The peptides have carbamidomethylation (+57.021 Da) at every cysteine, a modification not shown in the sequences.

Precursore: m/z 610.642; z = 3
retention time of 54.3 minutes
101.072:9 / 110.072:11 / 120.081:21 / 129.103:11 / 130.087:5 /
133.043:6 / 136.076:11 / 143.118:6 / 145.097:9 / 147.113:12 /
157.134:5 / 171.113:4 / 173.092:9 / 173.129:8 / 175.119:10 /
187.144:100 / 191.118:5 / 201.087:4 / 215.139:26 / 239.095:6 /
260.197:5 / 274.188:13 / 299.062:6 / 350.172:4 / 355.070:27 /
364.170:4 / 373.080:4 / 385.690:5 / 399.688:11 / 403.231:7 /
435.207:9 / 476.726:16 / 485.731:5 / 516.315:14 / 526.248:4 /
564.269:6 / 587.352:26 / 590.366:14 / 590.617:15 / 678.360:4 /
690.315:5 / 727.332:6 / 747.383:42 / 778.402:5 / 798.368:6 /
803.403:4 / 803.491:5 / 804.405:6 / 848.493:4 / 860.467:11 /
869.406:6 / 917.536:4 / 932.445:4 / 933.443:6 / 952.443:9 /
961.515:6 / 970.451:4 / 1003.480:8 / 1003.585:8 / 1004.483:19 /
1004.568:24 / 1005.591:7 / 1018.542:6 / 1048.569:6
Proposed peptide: FAAHHYAATLCALEVR, 99%
Formula: C82H124N24O22S; Bonds covered: 11 of 15; From protein: F-box/LRR-repeat protein 8 (FBXL8, Q96CD0); Residues: 294-309; Protein's organism: Homo sapiens; Precursor neutral mass: 1828.904 Da; Stretches of unproven order: F1-H5
Assignments:
747.383  y6+
587.352  y5+
120.081  immonium F
476.726  b9-H2O++
516.315  y4+
274.188  y2+
136.076  immonium Y
860.467  y7+
399.688  b7++
110.072  immonium H
175.119  y1+
952.443  b9-H2O+
435.207  b8++
403.231  y3+
869.406  b8+
798.368  b7+
961.515  y8+
133.043  immonium C(cam)
564.269  b5+
727.332  b6+
485.731  b9++
191.118  a2+
970.451  b9+
364.170  b6++

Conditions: The sample analysed here came from Homo sapiens. Recorded for this sample: material: kidney tissue; method: LC-MS/MS, Q Exactive HF. The digest was prepared with trypsin. Fragmentation: HCD.